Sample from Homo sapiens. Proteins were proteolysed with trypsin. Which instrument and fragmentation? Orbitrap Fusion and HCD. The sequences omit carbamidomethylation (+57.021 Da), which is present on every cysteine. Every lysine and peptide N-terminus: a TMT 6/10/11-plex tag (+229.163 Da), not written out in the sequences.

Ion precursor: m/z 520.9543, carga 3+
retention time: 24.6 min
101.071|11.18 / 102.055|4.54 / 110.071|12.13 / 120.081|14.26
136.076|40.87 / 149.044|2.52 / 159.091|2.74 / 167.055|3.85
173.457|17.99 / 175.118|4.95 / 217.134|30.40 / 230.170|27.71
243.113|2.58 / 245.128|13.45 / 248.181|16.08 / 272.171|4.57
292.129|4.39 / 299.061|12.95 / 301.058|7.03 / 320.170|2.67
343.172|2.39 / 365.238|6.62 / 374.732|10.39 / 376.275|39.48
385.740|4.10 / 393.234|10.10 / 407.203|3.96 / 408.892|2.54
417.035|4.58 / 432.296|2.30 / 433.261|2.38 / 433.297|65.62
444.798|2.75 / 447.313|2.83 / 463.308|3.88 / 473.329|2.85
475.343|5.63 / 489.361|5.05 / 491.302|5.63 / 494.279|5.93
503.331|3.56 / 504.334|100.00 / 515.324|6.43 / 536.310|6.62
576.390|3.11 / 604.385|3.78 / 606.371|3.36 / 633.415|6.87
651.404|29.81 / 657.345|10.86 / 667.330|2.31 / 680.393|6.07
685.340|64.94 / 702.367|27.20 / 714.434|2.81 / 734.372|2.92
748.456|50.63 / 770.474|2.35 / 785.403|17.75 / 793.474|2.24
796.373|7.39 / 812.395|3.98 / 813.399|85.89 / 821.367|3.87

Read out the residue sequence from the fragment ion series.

Since the precursor at m/z 520.9543 has charge 3+, its neutral mass is 1559.841 Da.

y series, C-terminal end first, starting from the mass of water plus a proton (19.018):
y1 376.275: +357.257 = K(+229.16)
y2 433.297: +57.022 = G
y3 504.334: +71.037 = A
y4 651.404: +147.070 = F
y5 748.456: +97.052 = P
From the end of the y ladder to the whole peptide (MH+): 812.39 = an unread stretch

b ions: N-terminus first, starting mass one proton (1.007):
b1 393.234: +392.227 = Y with the terminal +229.16
b3 685.340: +292.106 = a gap that fits E + Y (order open)
b4 813.399: +128.059 = Q

Result: Y<292.106>QPFAGK, incomplete where a mass is shown.

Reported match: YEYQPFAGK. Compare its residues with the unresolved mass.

EY accounts for the 292.106 gap (calc. 292.106).
Total: 1559.839 Da calculated, 1559.841 Da from the precursor.

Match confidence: very strong
Assignments: imm. Q 101.071; imm. E 102.055; imm. F 120.081; imm. Y 136.076; internal PF-CO 217.134; whole tag 230.170; internal PF 245.128; internal YQ 292.129; a1 365.238; y5²⁺ 374.732; y1 376.275; b1 393.234; y2 433.297; a2 494.279; y3 504.334; y4 651.404; a3 657.345; b3-H2O 667.330; b3 685.340; y5 748.456; a4 785.403; b4-NH3 796.373; b4 813.399